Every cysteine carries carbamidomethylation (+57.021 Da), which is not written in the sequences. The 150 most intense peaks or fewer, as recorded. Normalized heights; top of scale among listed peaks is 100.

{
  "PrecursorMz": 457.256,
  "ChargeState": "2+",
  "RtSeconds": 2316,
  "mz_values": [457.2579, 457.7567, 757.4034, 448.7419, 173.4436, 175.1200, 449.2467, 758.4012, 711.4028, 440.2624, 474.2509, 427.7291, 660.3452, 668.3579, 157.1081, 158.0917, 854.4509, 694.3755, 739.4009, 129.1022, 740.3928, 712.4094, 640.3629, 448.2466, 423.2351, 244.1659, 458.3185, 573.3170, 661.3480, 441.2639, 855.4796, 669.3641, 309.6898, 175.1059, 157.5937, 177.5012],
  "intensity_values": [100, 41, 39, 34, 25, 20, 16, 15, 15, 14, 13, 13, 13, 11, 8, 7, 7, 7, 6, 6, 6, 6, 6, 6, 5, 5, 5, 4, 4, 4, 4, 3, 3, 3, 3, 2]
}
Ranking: {"RPSVPMAR": "confident, 99%"}
Modifications: none
Intensity explained: 82%
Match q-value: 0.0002
From protein: Tubulin polyglutamylase complex subunit 1 (Tpgs1, Q99MS8)
Taxon: Mus musculus
Interpreted peaks: 175.1200 = y1 +R, 474.2509 = y4 +PMA, 573.3170 = y5 +V, 660.3452 = y6 +S, 757.4034 = y7 +P, 440.2624 = b4, 668.3579 = b6 +PM, 739.4009 = b7 +A, 157.1081 = y1-H2O, 158.0917 = y1-NH3, 423.2351 = b4-NH3, 640.3629 = a6, 711.4028 = a7, 448.2466 = precursor-H2O²⁺, 448.7419 = precursor-NH3²⁺, 457.2579 = precursor²⁺, 441.2639 = b4 isotope, 449.2467 = precursor-NH3²⁺ isotope, 457.7567 = precursor²⁺ isotope, 661.3480 = y6 isotope, 669.3641 = b6 isotope, 712.4094 = a7 isotope, 758.4012 = y7 isotope

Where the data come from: The sample was taken from Mus musculus. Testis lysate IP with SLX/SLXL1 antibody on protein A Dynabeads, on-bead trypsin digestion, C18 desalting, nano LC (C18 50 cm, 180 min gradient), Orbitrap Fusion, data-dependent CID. Sample conditions: material: testis lysate; treatment: SLX/SLXL1 antibody immunoprecipitation. Protease for the digest: trypsin. The experiment used HCD for fragmentation.